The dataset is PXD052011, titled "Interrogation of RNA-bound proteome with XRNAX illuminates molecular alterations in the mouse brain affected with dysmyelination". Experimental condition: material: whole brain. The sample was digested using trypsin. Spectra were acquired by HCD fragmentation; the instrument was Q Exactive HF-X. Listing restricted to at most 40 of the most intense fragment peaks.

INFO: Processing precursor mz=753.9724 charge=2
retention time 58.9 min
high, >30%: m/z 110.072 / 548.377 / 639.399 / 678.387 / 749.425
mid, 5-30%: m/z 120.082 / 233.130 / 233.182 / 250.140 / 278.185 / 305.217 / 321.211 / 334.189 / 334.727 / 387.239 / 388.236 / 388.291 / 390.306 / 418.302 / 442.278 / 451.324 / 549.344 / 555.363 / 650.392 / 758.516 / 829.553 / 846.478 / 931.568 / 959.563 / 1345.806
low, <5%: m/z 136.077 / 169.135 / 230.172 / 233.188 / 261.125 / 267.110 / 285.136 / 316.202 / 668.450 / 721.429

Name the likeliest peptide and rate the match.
{"(tmtpro)-IMEAPIPK(tmtpro)": "99%"}

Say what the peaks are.
451.324 (y1+) | 548.377 (y2+) | 758.516 (y4+) | 829.553 (y5+) | 418.302 (b1+) | 549.344 (b2+) | 678.387 (b3+) | 749.425 (b4+) | 846.478 (b5+) | 959.563 (b6+) | 390.306 (a1+) | 650.392 (a3+) | 721.429 (a4+) | 931.568 (a6+) | 305.217 (intact tag)

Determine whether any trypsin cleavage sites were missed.
None.

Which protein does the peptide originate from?
High mobility group nucleosome-binding domain-containing protein 5 (Hmgn5, Q9JL35), residues 84 to 91.

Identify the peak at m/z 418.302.
The identity of the m/z 418.302 peak is b1+: the first residue (I), charge 1+.

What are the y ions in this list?
y1, y2, y4 and y5.